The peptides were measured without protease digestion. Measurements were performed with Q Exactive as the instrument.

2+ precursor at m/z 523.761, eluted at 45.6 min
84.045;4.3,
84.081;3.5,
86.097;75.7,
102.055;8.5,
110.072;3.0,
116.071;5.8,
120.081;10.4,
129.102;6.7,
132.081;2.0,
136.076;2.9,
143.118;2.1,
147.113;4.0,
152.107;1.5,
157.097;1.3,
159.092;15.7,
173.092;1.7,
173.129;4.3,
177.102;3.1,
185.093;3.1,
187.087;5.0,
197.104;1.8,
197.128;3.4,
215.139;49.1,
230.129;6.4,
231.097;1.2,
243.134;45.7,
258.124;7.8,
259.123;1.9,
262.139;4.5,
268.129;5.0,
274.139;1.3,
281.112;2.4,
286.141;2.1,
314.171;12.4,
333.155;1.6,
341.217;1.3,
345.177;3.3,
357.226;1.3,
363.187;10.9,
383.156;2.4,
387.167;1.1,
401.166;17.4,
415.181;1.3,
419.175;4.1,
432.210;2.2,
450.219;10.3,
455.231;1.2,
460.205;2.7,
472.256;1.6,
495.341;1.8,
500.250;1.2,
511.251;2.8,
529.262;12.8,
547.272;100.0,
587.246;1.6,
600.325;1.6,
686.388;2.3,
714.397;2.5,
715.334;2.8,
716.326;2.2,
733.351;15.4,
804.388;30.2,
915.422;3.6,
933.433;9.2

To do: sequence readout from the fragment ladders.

The precursor m/z of 523.761 at charge 2+ translates to a neutral mass of 1045.507 Da.

The y ions, taken from the C-terminus, build up from water plus a proton (19.018):
y1 147.113: +128.095 = K
y2 262.139: +115.026 = D
y3 363.187: +101.048 = T
y4 450.219: +87.032 = S
y5 547.272: +97.053 = P
y6 733.351: +186.079 = W
y7 804.388: +71.037 = A
y8 933.433: +129.045 = E
The whole peptide (MH+) lies 113.08 above the last y ion, matching L/I

b ladder, read from the N-terminal end, beginning with a proton (1.007):
b2 243.134: +242.127 = tentatively E + L/I, or K + N, order unknown
b3 314.171: +71.037 = A
b4 500.250: +186.079 = W

Peptide: LEAWPSTDK | calculated mass: 1045.508 Da. Telling L from I takes more than these masses.

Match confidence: 0.99
Explained peaks: 84.05 (Imm-E-H2O), 84.08 (Imm-K-NH3), 86.10 (Imm-L/I), 102.06 (Imm-E), 129.10 (y1-H2O), 147.11 (y1), 157.10 (internal PS-CO), 159.09 (Imm-W), 185.09 (internal PS), 215.14 (a2), 230.13 (internal AW-CO), 243.13 (b2), 258.12 (internal AW), 262.14 (y2), 268.13 (internal PST-H2O), 274.14 (y5++), 286.14 (internal PST), 314.17 (b3), 345.18 (y3-H2O), 363.19 (y3), 387.17 (internal EAW), 401.17 (internal PSTD), 432.21 (y4-H2O), 450.22 (y4), 472.26 (a4), 500.25 (b4), 529.26 (y5-H2O), 547.27 (y5), 715.33 (y6-H2O), 716.33 (y6-NH3), 733.35 (y6), 804.39 (y7), 915.42 (y8-H2O), 933.43 (y8)